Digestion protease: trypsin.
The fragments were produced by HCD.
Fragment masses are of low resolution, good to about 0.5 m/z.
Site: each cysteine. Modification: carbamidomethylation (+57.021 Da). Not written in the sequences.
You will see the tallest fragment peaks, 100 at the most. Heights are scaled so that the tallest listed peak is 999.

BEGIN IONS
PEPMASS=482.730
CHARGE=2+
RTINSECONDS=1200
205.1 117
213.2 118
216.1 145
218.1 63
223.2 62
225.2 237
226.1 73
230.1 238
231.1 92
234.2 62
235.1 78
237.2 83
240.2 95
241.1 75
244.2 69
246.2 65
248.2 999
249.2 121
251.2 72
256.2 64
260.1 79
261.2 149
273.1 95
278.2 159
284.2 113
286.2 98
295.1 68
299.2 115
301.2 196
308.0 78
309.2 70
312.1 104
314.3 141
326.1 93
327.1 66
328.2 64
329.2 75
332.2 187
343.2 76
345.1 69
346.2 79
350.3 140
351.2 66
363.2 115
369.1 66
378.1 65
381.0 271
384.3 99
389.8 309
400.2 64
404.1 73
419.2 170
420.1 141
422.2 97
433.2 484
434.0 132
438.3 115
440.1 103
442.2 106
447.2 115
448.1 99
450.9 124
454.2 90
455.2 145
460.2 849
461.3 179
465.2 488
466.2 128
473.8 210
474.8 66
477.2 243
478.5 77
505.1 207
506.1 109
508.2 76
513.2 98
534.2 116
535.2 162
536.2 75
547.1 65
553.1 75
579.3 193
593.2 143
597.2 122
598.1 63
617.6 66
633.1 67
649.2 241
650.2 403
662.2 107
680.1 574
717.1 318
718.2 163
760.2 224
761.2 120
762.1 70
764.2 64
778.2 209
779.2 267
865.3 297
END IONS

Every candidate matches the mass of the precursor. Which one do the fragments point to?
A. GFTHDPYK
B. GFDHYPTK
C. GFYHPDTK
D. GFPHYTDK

Candidate C.

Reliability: secure
Ion assignments: {"248.2": "y2", "363.2": "y3", "460.2": "y4", "597.2": "y5", "299.2": "y5++", "760.2": "y6", "205.1": "b2", "505.1": "b4", "717.1": "b6", "345.1": "y3-H2O", "473.8": "p-H2O++", "461.3": "y4 13C", "598.1": "y5 13C", "718.2": "b6 13C", "761.2": "y6 13C"}